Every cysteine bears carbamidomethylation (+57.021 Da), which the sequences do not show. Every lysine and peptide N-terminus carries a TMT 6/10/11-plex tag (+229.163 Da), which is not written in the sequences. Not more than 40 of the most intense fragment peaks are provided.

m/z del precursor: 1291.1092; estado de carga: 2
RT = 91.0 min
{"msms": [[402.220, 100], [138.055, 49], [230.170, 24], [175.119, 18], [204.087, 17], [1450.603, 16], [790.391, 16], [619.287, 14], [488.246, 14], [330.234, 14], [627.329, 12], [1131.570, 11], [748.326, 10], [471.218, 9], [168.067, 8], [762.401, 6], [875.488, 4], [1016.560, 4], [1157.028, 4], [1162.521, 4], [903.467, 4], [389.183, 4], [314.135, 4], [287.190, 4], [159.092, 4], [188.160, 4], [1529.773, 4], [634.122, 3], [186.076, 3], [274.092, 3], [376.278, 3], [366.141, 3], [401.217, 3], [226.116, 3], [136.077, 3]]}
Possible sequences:
1. GDPQYLLDSNSWVEEMPSER (prob. 99%)
Calculated mass: 2580.2005 Da
Intensity explained: 70%
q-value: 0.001
Organism: Felis catus
Observed mass: 2580.204 Da
Order taken from the database: P3-Q4, S9-S11, W12-E14, P17-E19
Peak identities: 175.119 -> y(1), 488.246 -> y(4), 619.287 -> y(5), 748.326 -> y(6), 1162.521 -> y(9), 1450.603 -> y(12), 287.190 -> b(1), 402.220 -> b(2), 627.329 -> b(4), 790.391 -> b(5), 903.467 -> b(6), 1016.560 -> b(7), 1131.570 -> b(8), 471.218 -> y(4)-17, 762.401 -> a(5), 226.116 -> internal-PQ, 314.135 -> internal-PSE, 389.183 -> internal-PQY, 136.077 -> imm Y, 159.092 -> imm W, 230.170 -> cleaved tag

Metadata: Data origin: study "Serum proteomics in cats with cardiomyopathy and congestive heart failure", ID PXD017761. The sample is from Felis catus. Experimental condition: material: serum. The digestion used trypsin. Spectrometer: Q Exactive.